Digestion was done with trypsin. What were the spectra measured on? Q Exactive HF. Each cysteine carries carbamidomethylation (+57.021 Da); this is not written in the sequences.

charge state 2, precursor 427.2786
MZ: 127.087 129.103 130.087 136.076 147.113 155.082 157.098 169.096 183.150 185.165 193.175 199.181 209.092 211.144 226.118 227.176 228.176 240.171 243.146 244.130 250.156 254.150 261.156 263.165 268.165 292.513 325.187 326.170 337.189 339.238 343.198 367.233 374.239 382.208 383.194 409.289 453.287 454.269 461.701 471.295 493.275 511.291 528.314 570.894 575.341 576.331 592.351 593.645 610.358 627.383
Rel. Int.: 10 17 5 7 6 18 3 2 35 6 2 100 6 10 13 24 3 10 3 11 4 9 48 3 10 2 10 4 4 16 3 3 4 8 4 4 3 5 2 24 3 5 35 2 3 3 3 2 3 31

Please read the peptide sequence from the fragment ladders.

Since the precursor at m/z 427.2786 has charge 2+, its neutral mass is 852.543 Da.

y ladder as read from the C-terminus, with water plus a proton (19.018) as the base:
y1 147.113: +128.095 = K
y2 261.156: +114.043 = N
y3 374.239: +113.083 = L/I
y4 471.295: +97.056 = P
y5 528.314: +57.019 = G
y6 627.383: +99.069 = V
Beyond the last y ion, up to the whole peptide (MH+): 226.17 = a gap consistent with L/I + L/I

That gives [226.17 Da]VGPLNK; these steps do not settle the rest. Each L may be isoleucine.

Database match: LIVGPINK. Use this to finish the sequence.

226.17 Da is LI, whose residues add up to 226.168.
Total: 852.543 Da calculated, 852.543 Da from the precursor.

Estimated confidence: 0.99
Explained peaks:
147.11,y1
261.16,y2
374.24,y3
471.30,y4
528.31,y5
627.38,y6
227.18,b2
129.10,y1-H2O
130.09,y1-NH3
243.15,y2-H2O
244.13,y2-NH3
454.27,y4-NH3
511.29,y5-NH3
610.36,y6-NH3
199.18,a2
127.09,internal GP-CO
155.08,internal GP
157.10,internal VG
183.15,internal PI-CO
211.14,internal PI
254.15,internal VGP
268.17,internal GPI
325.19,internal PIN
367.23,internal IVGP
382.21,internal GPIN